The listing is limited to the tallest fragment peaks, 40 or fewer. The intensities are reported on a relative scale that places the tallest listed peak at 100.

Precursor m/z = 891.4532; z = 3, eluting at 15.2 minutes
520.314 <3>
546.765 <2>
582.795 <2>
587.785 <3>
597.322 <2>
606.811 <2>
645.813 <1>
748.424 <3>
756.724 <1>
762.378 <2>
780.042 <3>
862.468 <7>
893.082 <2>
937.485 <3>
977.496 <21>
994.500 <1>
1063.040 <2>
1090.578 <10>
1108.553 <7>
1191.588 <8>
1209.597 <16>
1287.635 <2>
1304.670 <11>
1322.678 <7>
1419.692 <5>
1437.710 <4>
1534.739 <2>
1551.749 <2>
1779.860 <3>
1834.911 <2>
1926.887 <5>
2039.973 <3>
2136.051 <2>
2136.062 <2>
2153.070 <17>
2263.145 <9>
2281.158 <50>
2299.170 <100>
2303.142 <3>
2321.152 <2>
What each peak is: none made
Ranked matches: unidentified

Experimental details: The sample material stems from Homo sapiens. The peptides result from digestion with trypsin. Instrument: timsTOF Pro, CID.